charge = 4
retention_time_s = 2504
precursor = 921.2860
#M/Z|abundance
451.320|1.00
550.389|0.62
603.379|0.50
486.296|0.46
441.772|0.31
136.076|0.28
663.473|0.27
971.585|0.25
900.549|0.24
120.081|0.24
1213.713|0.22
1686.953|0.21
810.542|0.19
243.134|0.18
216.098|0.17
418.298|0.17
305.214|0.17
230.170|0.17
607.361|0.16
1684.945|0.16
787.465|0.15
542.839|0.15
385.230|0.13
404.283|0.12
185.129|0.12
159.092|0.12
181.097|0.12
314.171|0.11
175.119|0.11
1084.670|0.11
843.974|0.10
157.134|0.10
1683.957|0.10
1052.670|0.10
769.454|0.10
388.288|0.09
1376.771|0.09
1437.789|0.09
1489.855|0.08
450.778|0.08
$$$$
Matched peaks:
120.081  imm F
136.076  imm Y
157.134  internal IA-CO
185.129  internal IA
216.098  internal NT
243.134  internal LE
305.214  whole tag
314.171  internal ALE
418.298  b(1)+
451.320  y(1)+
550.389  y(2)+
603.379  b(3)+
663.473  y(3)+
769.454  b(5)-H2O+
787.465  b(5)+
810.542  y(4)+
900.549  b(6)+
971.585  b(7)+
1052.670  y(6)+
1084.670  b(8)+
1213.713  b(9)+
1376.771  b(10)+
1489.855  b(11)+
1686.953  b(13)-H2O+
Putative peptide: (+304.21)-IGQPSIALEYINTAIESTPTLIELFLVK(+304.21)
Reliability: very high, 99%
Close rivals: none close
Modified residues: a TMTpro tag on the N-terminus and a TMTpro tag on K28 | Precursor error: +0.2 ppm | Explained intensity: 70% | Protein match: N-alpha-acetyltransferase 15, NatA auxiliary subunit (Naa15, Q80UM3) | Residues whose order the peaks leave open: G2-Q3, P4-S5, N12-I22, E23-L24

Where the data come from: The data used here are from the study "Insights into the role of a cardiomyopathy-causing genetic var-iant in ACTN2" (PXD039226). Organism(s): Mus musculus. Sample details: strain: C57BL/6J; material: embryonic heart ventricle; time: embryonic day 15.5; multiplexed genotypes: wild type and homozygous Actn2 p.Met228Thr (6 each). Digested with trypsin. Instrument used: Q Exactive HF.